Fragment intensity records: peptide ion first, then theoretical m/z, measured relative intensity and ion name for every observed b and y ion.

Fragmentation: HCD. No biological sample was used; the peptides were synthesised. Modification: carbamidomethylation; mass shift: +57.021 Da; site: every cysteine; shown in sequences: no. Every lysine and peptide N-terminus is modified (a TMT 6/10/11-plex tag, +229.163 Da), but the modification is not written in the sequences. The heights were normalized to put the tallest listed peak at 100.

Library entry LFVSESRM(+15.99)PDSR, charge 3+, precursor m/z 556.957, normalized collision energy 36
175.119 10 y1+
237.619 1 y4++
262.151 100 y2+
343.254 10 b1+
432.703 5 y7++
474.231 10 y4+
490.323 14 b2+
524.803 7 b7++
589.391 12 b3+
621.266 2 y5+
676.423 8 b4+
704.361 8 b10++
747.877 1 b11++
805.466 15 b5+
892.498 3 b6+

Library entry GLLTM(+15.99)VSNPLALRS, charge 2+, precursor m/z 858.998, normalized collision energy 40
262.151 9 y2+
287.192 72 b1+
375.235 7 y3+
400.276 100 b2+
429.246 4 y8++
446.272 9 y4+
513.360 61 b3+
614.407 40 b4+
656.409 27 y6+
761.443 14 b5+
770.452 15 y7+
806.476 5 b13++
857.484 18 y8+
860.511 5 b6+
947.543 3 b7+
956.552 15 y9+
1061.586 8 b8+

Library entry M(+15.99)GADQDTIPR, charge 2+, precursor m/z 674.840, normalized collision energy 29
272.172 17 y2+
377.206 7 b1+
385.256 2 y3+
486.303 100 y4+
620.291 30 b4+
729.389 50 y6+
844.416 4 y7+
863.377 46 b6+
964.424 7 b7+
972.474 13 y9+
1077.508 15 b8+

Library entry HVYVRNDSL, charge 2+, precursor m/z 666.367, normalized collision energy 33
219.134 2 y2+
364.718 2 b4++
367.229 25 b1+
442.769 11 b5++
466.298 15 b2+
499.790 4 b6++
557.304 100 b7++
600.820 10 b8++
604.305 3 y5+
629.361 10 b3+
703.373 4 y6+
728.429 8 b4+
866.437 14 y7+
965.505 22 y8+

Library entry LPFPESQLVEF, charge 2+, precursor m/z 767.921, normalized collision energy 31
166.086 8 y1+
295.129 4 y2+
343.254 13 b1+
394.197 2 y3+
440.307 2 b2+
587.375 100 b3+
813.471 40 b5+
900.503 14 b6+
1028.561 71 b7+
1141.646 38 b8+
1240.714 18 b9+
1369.756 1 b10+

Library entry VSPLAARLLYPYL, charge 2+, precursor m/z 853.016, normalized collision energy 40
132.102 1 y1+
295.165 33 y2+
329.239 100 b1+
392.218 38 y3+
416.271 64 b2+
462.795 40 b7++
513.323 4 b3+
519.337 14 b8++
555.281 9 y4+
575.879 17 b9++
626.407 44 b4+
657.411 17 b10++
697.445 45 b5+
705.937 5 b11++
768.482 23 b6+
787.469 5 b12++
924.583 4 b7+
937.551 3 y7+
1008.588 6 y8+
1037.667 2 b8+
1079.625 8 y9+
1150.751 3 b9+
1192.709 3 y10+
1289.762 33 y11+
1313.814 3 b10+
1376.794 38 y12+

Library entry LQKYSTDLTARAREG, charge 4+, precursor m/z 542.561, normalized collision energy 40
294.664 1 y5++
330.183 4 y6++
343.254 11 b1+
361.183 2 y3+
380.707 4 y7++
414.789 31 b3++
432.220 13 y4+
437.249 100 y8++
471.313 13 b2+
494.762 3 y9++
496.321 16 b4++
539.837 10 b5++
566.311 3 y13+++
579.342 3 b11+++
588.802 4 y11++
590.361 9 b6++
603.021 3 b12+++
608.997 12 y14+++
647.874 100 b7++
659.358 3 y6+
704.416 6 b8++
760.406 2 y7+
873.490 3 y8+

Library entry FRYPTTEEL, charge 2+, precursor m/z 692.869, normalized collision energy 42
132.102 79 y1+
261.145 6 y2+
377.239 47 b1+
397.232 15 b4++
447.755 32 b5++
491.235 3 y4+
498.279 38 b6++
533.340 62 b2+
562.801 100 b7++
592.282 6 y5+
627.322 47 b8++
689.335 21 y6+
696.403 12 b3+
793.456 3 b4+
852.399 6 y7+
894.503 9 b5+
995.551 9 b6+
1008.500 9 y8+
1124.594 15 b7+
1253.636 6 b8+

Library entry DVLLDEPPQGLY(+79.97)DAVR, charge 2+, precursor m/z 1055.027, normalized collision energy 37
175.119 30 y1+
274.187 4 y2+
345.197 56 b1+
345.224 30 y3+
444.266 67 b2+
460.251 5 y4+
549.753 2 y9++
557.350 68 b3+
598.279 5 y10++
670.434 27 b4+
703.281 4 y5+
785.461 100 b5+
816.365 3 y6+
873.387 14 y7+
914.503 48 b6+
1011.556 5 b7+
1098.498 16 y9+
1195.551 44 y10+
1236.667 2 b9+
1293.689 2 b10+
1324.593 6 y11+
1439.620 8 y12+
1552.704 5 y13+
1665.788 4 y14+
1764.857 3 y15+

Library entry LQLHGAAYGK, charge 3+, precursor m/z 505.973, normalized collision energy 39
343.254 19 b1+
361.232 60 b4++
376.276 17 y1+
389.742 100 b5++
425.261 42 b6++
433.297 69 y2+
460.779 14 b7++
466.761 5 y7++
471.313 93 b2+
584.397 82 b3+
596.361 48 y3+
667.398 35 y4+
721.456 3 b4+
738.435 16 y5+
778.477 3 b5+
795.456 31 y6+
849.514 1 b6+
932.515 1 y7+

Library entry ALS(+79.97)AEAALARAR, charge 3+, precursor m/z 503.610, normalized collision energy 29
175.119 23 y1+
237.151 5 y4++
246.156 6 y2+
293.693 7 y5++
301.207 5 b1+
329.211 9 y6++
364.730 100 y7++
414.291 5 b2+
429.251 7 y8++
464.770 64 y9++
473.294 10 y4+
586.378 9 y5+
632.337 3 b10++
657.415 6 y6+
667.855 6 b11++
781.369 7 b5+
852.407 3 b6+

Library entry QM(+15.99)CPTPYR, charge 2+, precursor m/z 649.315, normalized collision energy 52
175.119 100 y1+
338.182 6 y2+
358.229 90 b1+
435.235 45 y3+
505.264 9 b2+
633.336 36 y5+
665.295 5 b3+
793.366 7 y6+
960.448 4 b6+

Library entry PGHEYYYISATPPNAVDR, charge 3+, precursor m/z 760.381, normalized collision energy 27
175.119 8 y1+
325.677 11 b4++
336.177 2 y6++
384.704 39 y7++
407.208 43 b5++
435.227 7 y8++
488.740 93 b6++
521.303 3 b3+
570.272 89 b7++
574.294 3 y5+
626.814 24 b8++
650.346 9 b4+
670.330 16 b9++
671.347 18 y6+
705.848 5 b10++
756.372 9 b11++
768.400 100 y7+
813.409 10 b5+
869.448 32 y8+
940.485 18 y9+
976.473 16 b6+
1027.517 45 y10+
1139.536 15 b7+
1140.601 14 y11+
1252.620 4 b8+

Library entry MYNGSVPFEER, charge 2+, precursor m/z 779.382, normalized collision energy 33
175.119 61 y1+
304.162 82 y2+
361.211 55 b1+
433.204 5 y3+
524.274 22 b2+
638.317 16 b3+
677.325 41 y5+
695.338 12 b4+
776.394 8 y6+
782.370 62 b5+
863.426 19 y7+
881.439 100 b6+
920.447 19 y8+
978.492 4 b7+
1034.490 25 y9+
1125.560 11 b8+
1197.553 44 y10+
1254.603 23 b9+
1383.645 16 b10+